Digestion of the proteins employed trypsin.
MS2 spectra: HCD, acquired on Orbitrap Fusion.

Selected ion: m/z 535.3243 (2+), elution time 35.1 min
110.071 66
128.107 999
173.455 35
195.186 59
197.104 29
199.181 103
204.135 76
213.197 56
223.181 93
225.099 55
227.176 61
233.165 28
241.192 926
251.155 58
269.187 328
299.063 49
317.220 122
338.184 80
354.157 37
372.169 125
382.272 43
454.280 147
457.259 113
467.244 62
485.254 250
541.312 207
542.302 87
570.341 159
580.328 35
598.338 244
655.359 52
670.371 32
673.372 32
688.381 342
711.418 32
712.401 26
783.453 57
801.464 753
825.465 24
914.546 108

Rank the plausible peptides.
  [Acetyl]-LILFSHLGK (85%)

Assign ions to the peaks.
128.107 = a1; 241.192 = a2; 801.464 = y7; 688.381 = y6; 269.187 = b2; 485.254 = internal LFSH; 541.312 = y5; 454.280 = y4; 372.169 = internal FSH; 317.220 = y3; 914.546 = y8; 199.181 = internal IL-CO; 338.184 = internal SHL; 204.135 = y2; 110.071 = H immonium; 227.176 = internal IL; 783.453 = y7-H2O; 225.099 = internal SH; 382.272 = b3; 354.157 = internal FSH-H2O; 670.371 = y6-H2O; 197.104 = internal SH-CO

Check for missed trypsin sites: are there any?
Missed cleavages: none.